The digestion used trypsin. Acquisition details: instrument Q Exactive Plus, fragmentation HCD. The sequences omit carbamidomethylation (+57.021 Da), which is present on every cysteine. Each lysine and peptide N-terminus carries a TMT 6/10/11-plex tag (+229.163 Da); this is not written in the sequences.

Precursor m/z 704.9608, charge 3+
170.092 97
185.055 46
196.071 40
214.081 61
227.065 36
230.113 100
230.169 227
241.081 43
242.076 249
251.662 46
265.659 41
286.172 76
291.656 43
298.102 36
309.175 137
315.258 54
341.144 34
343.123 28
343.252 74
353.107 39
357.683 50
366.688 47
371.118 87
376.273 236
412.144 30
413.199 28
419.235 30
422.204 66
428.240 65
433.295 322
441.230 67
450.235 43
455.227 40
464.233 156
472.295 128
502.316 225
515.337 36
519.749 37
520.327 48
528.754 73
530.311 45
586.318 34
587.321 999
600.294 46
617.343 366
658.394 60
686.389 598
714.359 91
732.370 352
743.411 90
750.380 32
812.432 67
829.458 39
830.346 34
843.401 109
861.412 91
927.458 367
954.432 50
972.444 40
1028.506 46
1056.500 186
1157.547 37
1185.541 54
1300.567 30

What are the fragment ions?
ion	m/z
y1 +K	376.273
y2 +G	433.295
y3 +S[Phospho]	600.294
y5 +DD	830.346
b1 +I	343.252
b2 +E	472.295
b3 +D	587.321
b4 +V	686.389
b5 +G	743.411
y3-H3PO4	502.316
y3-H3PO4²⁺	251.662
y4-H3PO4	617.343
y4-H3PO4²⁺	309.175
y5-H3PO4	732.370
y5-H3PO4²⁺	366.688
y6-H3PO4	861.412
b6-H3PO4	812.432
b7-H3PO4	927.458
b8-H3PO4	1056.500
b9-H3PO4	1185.541
b10-H3PO4	1300.567
a1	315.258
a4	658.394
whole tag	230.169

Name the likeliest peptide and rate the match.
IEDVGS[Phospho]DEEDDS[Phospho]GK
ID confidence: confident
Competing matches: none in contention

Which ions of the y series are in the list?
y1, y2, y3 and y5.

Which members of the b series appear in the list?
b1, b2, b3, b4 and b5.

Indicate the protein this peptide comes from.
Heat shock protein HSP 90-beta (HSP90AB1, P08238), residues 250 to 263; number of other genes with the same peptide: 1.